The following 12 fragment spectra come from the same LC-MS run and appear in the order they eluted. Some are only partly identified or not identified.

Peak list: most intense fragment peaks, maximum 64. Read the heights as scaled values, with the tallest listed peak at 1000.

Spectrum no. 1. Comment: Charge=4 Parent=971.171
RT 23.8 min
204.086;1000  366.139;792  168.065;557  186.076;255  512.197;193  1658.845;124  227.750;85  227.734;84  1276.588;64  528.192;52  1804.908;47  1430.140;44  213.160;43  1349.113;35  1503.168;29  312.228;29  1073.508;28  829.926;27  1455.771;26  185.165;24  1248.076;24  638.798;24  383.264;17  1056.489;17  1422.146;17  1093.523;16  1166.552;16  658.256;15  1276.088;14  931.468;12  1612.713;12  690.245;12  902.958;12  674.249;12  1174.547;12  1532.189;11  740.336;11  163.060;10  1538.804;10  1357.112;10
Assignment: VLVAPPSEEANTTK, glycosylated (about 2426 Da of glycan, composition uncertain) (prob. 90%)
Ion assignments: 168.065 ox HexNAc-2H2O | 185.165 a2 | 186.076 ox HexNAc-H2O | 204.086 ox HexNAc | 213.160 b2 | 312.228 b3 | 366.139 ox HexHexNAc | 383.264 b4 | 512.197 ox HexHexNAcFuc | 528.192 ox Hex2HexNAc | 829.926 Y1^2 | 902.958 Y1+Fuc^2 | 931.468 Y2^2 | 1056.489 y10-NH3 | 1073.508 y10 | 1093.523 Y4^2 | 1174.547 Y5^2 | 1455.771 Y0 | 1658.845 Y1 | 1804.908 Y1+Fuc

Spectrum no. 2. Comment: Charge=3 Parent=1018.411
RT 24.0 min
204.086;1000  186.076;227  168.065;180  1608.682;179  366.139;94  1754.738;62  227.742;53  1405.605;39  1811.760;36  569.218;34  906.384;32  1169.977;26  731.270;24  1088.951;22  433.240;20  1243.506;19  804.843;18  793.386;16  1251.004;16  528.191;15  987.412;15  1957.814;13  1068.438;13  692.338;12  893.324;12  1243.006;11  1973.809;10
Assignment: DYGN(HexNAc5Hex3Fuc1)YTC(cam)VATNK (prob. 90%)
Ion assignments: 168.065 ox HexNAc-2H2O | 186.076 ox HexNAc-H2O | 204.086 ox HexNAc | 366.139 ox HexHexNAc | 433.240 y4 | 528.191 ox Hex2HexNAc | 692.338 y6 | 793.386 y7 | 804.843 Y1^2 | 906.384 Y2^2 | 987.412 Y3^2 | 1068.438 Y4^2 | 1405.605 Y0 | 1608.682 Y1 | 1754.738 Y1+Fuc | 1811.760 Y2 | 1957.814 Y2+Fuc | 1973.809 Y3

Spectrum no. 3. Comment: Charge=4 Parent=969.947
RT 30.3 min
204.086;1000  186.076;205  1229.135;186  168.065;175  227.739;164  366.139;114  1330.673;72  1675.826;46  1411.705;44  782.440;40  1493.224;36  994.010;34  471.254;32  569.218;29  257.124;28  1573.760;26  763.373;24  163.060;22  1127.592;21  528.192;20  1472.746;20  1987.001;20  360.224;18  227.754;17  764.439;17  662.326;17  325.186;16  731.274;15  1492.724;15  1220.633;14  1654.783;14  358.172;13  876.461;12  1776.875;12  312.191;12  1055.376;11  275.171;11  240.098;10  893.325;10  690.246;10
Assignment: ITQQPLTPASQVN(HexNAc4Hex5)LTC(cam)QVQK (prob. 90%)
Ion assignments: 168.065 ox HexNAc-2H2O | 186.076 ox HexNAc-H2O | 204.086 ox HexNAc | 257.124 internal-QQ | 275.171 y2 | 312.191 internal-PLT | 325.186 b3-H2O | 358.172 internal-TQQ | 366.139 ox HexHexNAc | 471.254 b4 | 528.192 ox Hex2HexNAc | 662.326 y5 | 763.373 y6 | 782.440 b7 | 876.461 y7 | 1127.592 Y0^2 | 1229.135 Y1^2 | 1330.673 Y2^2 | 1411.705 Y3^2 | 1472.746 y13 | 1492.724 Y4^2 | 1493.224 Y4^2+i | 1573.760 Y5^2

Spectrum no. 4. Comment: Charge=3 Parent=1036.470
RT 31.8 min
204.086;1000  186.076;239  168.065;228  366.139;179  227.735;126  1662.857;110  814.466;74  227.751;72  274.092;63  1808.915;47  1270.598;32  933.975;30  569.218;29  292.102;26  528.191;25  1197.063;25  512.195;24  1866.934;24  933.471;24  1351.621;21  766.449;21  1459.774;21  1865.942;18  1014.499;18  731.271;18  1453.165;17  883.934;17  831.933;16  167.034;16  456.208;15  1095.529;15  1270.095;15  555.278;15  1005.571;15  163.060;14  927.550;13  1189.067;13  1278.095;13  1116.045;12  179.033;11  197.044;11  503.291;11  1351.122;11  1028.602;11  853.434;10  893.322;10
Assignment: VSNMTLPASAEVLK carrying about 1648 Da of N-glycan of unsettled composition (prob. 90%)
Ion assignments: 168.065 ox HexNAc-2H2O | 186.076 ox HexNAc-H2O | 204.086 ox HexNAc | 366.139 ox HexHexNAc | 456.208 internal-PASAE | 512.195 ox HexHexNAcFuc | 528.191 ox Hex2HexNAc | 555.278 internal-PASAEV | 814.466 y8 | 831.933 Y1^2 | 927.550 y9 | 933.471 Y2^2 | 933.975 Y2^2+i | 1014.499 Y3^2 | 1028.602 y10 | 1095.529 Y4^2 | 1459.774 Y0 | 1662.857 Y1 | 1808.915 Y1+Fuc | 1865.942 Y2 | 1866.934 Y2+i

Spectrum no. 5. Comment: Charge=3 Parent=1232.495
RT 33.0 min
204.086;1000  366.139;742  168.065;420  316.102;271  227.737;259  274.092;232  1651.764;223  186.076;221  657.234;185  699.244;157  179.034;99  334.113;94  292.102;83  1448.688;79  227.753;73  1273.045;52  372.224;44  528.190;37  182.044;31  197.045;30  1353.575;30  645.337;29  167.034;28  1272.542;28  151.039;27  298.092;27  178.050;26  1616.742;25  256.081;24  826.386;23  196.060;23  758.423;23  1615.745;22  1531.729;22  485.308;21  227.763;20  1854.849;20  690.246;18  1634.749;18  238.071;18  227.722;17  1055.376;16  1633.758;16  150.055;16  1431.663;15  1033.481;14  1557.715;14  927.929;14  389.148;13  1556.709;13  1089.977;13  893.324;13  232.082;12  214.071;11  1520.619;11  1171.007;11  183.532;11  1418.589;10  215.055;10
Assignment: N(HexNAc5Hex4NeuAc2)STLC(cam)DLC(cam)IGPAK isolated at M+1 (prob. 90%)
Ion assignments: 168.065 ox HexNAc-2H2O | 186.076 ox HexNAc-H2O | 204.086 ox HexNAc | 274.092 ox NeuAc-H2O | 292.102 ox NeuAc | 366.139 ox HexHexNAc | 372.224 y4 | 389.148 internal-LC(cam)D | 485.308 y5 | 528.190 ox Hex2HexNAc | 645.337 y6 | 657.234 ox HexHexNAcNeuAc | 758.423 y7 | 826.386 Y1^2 | 927.929 Y2^2 | 1033.481 y9 | 1089.977 Y4^2 | 1171.007 Y5^2 | 1448.688 Y0 | 1651.764 Y1 | 1854.849 Y2

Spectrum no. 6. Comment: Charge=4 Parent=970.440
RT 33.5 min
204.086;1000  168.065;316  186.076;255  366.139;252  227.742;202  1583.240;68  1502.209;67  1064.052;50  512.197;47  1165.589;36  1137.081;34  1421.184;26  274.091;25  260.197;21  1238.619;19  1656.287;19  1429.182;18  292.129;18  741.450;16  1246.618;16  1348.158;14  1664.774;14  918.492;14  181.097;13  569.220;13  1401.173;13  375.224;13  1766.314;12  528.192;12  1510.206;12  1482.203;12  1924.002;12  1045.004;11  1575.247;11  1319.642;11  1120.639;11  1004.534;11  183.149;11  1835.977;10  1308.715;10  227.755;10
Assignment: YQPINSTHELGPLVDLK plus an N-glycan near 1955 Da; its composition is open (prob. 90%)
Ion assignments: 168.065 ox HexNAc-2H2O | 186.076 ox HexNAc-H2O | 204.086 ox HexNAc | 260.197 y2 | 274.091 ox NeuAc-H2O | 292.129 b2 | 366.139 ox HexHexNAc | 375.224 y3 | 528.192 ox Hex2HexNAc | 741.450 y7 | 1064.052 Y1^2 | 1120.639 y10 | 1165.589 Y2^2 | 1246.618 Y3^2 | 1308.715 y12 | 1319.642 b12-H2O | 1924.002 Y0

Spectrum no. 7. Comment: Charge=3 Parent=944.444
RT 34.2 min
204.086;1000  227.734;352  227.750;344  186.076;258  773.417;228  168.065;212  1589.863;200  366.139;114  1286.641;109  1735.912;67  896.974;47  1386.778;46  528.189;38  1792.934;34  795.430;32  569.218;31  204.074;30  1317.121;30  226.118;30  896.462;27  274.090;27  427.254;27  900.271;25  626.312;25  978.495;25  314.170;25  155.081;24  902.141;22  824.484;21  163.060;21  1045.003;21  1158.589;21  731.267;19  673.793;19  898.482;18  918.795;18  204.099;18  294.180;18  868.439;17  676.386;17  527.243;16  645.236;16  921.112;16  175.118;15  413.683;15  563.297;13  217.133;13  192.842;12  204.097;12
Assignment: VDVIVAN(HexNAc4Hex3Fuc1)LTVTDK (prob. 90%)
Ion assignments: 168.065 ox HexNAc-2H2O | 186.076 ox HexNAc-H2O | 204.086 ox HexNAc | 314.170 b3 | 366.139 ox HexHexNAc | 427.254 b4 | 528.189 ox Hex2HexNAc | 563.297 y5 | 676.386 y6 | 795.430 Y1^2 | 824.484 b8 | 896.974 Y2^2 | 1386.778 Y0 | 1589.863 Y1 | 1735.912 Y1+Fuc | 1792.934 Y2

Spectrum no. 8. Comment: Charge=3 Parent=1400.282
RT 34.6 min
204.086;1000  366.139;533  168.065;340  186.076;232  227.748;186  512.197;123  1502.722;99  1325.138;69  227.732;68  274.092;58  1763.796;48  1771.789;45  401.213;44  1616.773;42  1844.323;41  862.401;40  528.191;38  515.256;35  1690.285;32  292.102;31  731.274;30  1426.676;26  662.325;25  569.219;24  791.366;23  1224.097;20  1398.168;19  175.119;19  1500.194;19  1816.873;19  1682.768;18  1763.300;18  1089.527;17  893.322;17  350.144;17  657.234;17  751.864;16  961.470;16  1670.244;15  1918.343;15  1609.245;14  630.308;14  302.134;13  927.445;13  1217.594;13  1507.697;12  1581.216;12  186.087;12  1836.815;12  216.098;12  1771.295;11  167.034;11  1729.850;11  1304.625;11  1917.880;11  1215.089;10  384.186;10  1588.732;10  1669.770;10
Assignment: SDVLNTSLNPTSQQVAEFNPER, glycosylated (about 1753 Da of glycan, composition uncertain) (prob. 90%)
Ion assignments: 168.065 ox HexNAc-2H2O | 175.119 y1 | 186.076 ox HexNAc-H2O | 204.086 ox HexNAc | 216.098 internal-NT | 302.134 b3 | 366.139 ox HexHexNAc | 384.186 y3-NH3 | 401.213 y3 | 512.197 ox HexHexNAcFuc | 515.256 y4 | 528.191 ox Hex2HexNAc | 630.308 b6 | 662.325 y5 | 751.864 y13^2 | 791.366 y6 | 862.401 y7 | 927.445 b9-NH3 | 961.470 y8 | 1089.527 y9 | 1217.594 y10 | 1304.625 y11 | 1325.138 Y1^2 | 1398.168 Y1+Fuc^2 | 1426.676 Y2^2 | 1502.722 y13 | 1507.697 Y3^2 | 1588.732 Y4^2 | 1616.773 y14 | 1729.850 y15 | 1816.873 y16

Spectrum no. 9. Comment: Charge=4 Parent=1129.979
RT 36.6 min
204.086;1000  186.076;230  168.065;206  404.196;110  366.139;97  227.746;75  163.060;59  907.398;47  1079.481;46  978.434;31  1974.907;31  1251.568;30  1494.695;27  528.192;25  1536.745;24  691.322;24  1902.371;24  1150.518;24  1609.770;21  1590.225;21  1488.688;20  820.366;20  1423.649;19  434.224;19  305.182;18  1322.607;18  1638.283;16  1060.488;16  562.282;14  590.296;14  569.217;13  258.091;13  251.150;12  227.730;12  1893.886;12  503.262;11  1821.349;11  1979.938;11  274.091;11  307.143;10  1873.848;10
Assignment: unassigned

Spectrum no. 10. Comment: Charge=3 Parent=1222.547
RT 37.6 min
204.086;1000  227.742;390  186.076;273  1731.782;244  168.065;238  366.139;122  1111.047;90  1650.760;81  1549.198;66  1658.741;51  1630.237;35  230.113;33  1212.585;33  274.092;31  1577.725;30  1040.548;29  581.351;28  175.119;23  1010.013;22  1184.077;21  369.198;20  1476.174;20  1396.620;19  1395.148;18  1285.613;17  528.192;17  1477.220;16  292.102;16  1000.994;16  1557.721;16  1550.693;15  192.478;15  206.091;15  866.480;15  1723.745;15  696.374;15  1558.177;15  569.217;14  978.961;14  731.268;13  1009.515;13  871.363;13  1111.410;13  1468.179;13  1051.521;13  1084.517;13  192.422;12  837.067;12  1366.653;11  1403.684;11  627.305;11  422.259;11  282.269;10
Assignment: TQLTC(cam)FLNSSGIDIVGHR carrying about 1648 Da of N-glycan of unsettled composition (prob. 90%)
Ion assignments: 168.065 ox HexNAc-2H2O | 175.119 y1 | 186.076 ox HexNAc-H2O | 204.086 ox HexNAc | 230.113 b2 | 366.139 ox HexHexNAc | 369.198 y3 | 528.192 ox Hex2HexNAc | 581.351 y5 | 696.374 y6 | 866.480 y8 | 1009.515 Y0^2 | 1010.013 Y0^2+i | 1040.548 y10 | 1111.047 Y1^2 | 1184.077 Y1+Fuc^2 | 1212.585 Y2^2 | 1285.613 Y2+Fuc^2

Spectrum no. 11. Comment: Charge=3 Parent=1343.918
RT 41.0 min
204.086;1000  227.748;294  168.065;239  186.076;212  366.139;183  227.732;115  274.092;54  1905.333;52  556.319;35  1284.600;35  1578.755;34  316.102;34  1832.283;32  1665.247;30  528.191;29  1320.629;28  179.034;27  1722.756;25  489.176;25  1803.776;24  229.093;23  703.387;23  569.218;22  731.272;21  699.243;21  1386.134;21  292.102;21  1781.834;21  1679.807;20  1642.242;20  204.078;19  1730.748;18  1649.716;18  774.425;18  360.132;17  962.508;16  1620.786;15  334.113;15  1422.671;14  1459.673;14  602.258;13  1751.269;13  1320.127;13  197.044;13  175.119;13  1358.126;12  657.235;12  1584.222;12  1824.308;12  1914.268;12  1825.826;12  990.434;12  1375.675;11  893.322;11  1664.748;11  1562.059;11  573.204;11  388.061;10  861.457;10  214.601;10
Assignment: NNMEITWTPMNATSAFGPNLR, glycosylated (about 1664 Da of glycan, composition uncertain), taking the precursor as the M+1 isotope peak (prob. 90%)
Ion assignments: 168.065 ox HexNAc-2H2O | 175.119 y1 | 186.076 ox HexNAc-H2O | 204.086 ox HexNAc | 229.093 b2 | 360.132 b3 | 366.139 ox HexHexNAc | 489.176 b4 | 528.191 ox Hex2HexNAc | 556.319 y5 | 602.258 b5 | 703.387 y6 | 774.425 y7 | 861.457 y8 | 962.508 y9 | 990.434 b8 | 1284.600 Y1^2 | 1375.675 y13 | 1386.134 Y2^2

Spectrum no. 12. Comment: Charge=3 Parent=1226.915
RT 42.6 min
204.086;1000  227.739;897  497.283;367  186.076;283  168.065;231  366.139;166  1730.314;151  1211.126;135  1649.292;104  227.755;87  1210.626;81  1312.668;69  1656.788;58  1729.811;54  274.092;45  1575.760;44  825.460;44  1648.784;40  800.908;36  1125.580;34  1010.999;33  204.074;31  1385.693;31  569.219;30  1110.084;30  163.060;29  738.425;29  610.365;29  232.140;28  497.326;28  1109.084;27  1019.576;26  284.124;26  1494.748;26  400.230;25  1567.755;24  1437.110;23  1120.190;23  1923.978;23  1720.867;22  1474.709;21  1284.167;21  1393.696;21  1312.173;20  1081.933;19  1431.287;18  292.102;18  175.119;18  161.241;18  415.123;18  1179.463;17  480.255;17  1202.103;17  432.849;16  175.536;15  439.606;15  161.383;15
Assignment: IGPGEPLELLC(cam)NVSGALPPAGR with an N-glycan of about 1461 Da, composition not settled, taking the precursor as the M+1 isotope peak (prob. 90%)
Ion assignments: 168.065 ox HexNAc-2H2O | 175.119 y1 | 186.076 ox HexNAc-H2O | 204.086 ox HexNAc | 232.140 y2 | 284.124 internal-PGE | 366.139 ox HexHexNAc | 400.230 y4 | 480.255 y5-NH3 | 497.283 y5 | 610.365 y6 | 738.425 y8 | 825.460 y9 | 1019.576 b10 | 1109.084 Y0^2 | 1210.626 Y1^2 | 1211.126 Y1^2+i | 1312.173 Y2^2

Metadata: Digestion enzyme: trypsin. Acquired with HCD fragmentation.